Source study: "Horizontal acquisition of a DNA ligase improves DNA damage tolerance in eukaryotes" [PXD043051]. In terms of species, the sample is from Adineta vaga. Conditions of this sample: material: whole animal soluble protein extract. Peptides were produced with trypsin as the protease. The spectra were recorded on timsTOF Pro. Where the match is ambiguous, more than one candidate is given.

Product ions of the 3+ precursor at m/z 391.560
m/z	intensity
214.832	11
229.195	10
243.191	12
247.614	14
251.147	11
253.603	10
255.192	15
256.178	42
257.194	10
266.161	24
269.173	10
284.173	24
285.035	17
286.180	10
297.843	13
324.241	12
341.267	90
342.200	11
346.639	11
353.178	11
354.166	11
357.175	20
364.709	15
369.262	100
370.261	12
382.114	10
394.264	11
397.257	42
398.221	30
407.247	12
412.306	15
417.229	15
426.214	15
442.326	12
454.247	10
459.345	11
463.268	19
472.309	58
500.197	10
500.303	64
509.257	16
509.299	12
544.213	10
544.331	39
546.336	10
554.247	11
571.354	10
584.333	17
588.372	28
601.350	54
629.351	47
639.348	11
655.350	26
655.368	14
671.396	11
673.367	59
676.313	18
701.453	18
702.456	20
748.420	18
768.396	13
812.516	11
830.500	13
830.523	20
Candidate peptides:
  RVLMEFIHK (confidence 99%)
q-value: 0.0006; Measured neutral mass: 1171.658 Da
Peak annotations: b2 = 256.178; y2-H2O = 266.161; y2 = 284.173; a3 = 341.267; b3 = 369.262; y3 = 397.257; internal FIH = 398.221; a4 = 472.309; b4 = 500.303; y4 = 544.331; a5 = 601.350; b5 = 629.351; y5 = 673.367